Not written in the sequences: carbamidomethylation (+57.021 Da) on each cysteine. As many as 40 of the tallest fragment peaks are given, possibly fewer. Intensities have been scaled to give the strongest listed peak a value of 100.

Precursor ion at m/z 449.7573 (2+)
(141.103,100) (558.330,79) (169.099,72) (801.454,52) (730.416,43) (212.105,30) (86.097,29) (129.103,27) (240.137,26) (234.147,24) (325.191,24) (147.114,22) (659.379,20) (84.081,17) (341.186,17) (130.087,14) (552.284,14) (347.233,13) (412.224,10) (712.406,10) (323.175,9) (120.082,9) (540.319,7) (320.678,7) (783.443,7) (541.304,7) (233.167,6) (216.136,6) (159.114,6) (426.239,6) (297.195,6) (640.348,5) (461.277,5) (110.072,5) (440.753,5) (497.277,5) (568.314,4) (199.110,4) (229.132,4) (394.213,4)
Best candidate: PAATPNLSK
Estimated confidence: highly likely, 90%
Next best: SVDHLLSK, less likely, 5%
Modifications: none; Calculated mass: 897.4920 Da; Mass error: +9.0 ppm
Peak assignments (first sequence):
(141.103,100)[a2] (558.330,79)[y5] (169.099,72)[b2] (801.454,52)[y8] (730.416,43)[y7] (212.105,30)[PN internal] (86.097,29)[imm. L/I] (129.103,27)[y1-H2O] (240.137,26)[b3] (234.147,24)[y2] (325.191,24)[PNL internal] (147.114,22)[y1] (659.379,20)[y6] (84.081,17)[imm. K-NH3] (341.186,17)[b4] (130.087,14)[y1-NH3] (552.284,14)[b6] (347.233,13)[y3] (412.224,10)[PNLS internal] (712.406,10)[y7-H2O] (323.175,9)[b4-H2O] (120.082,9)[?] (540.319,7)[y5-H2O] (320.678,7)[?] (783.443,7)[y8-H2O] (541.304,7)[y5-NH3] (233.167,6)[?] (216.136,6)[y2-H2O] (159.114,6)[?] (426.239,6)[TPNL internal] (297.195,6)[?] (640.348,5)[?] (461.277,5)[y4] (110.072,5)[?] (440.753,5)[p-H2O²⁺] (497.277,5)[?] (568.314,4)[?] (199.110,4)[TP internal] (229.132,4)[?] (394.213,4)[?]

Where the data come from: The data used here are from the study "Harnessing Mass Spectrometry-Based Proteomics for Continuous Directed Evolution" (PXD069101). Sample source (organism): Saccharomyces cerevisiae. Yeast OrthoRep populations carrying the Arabidopsis methionine synthases AtMS1 or AtMS2 were continuously evolved under rising selenomethionine in methionine-free medium. Label-free untargeted proteomics compared evolved with unevolved (starter) populations of each enzyme to assess target enzyme abundance and host methionine metabolic adaptation. Sample details: method: nano C18 LC, Orbitrap Fusion DDA, label-free. Digestion of the proteins employed trypsin. The fragments were produced by HCD.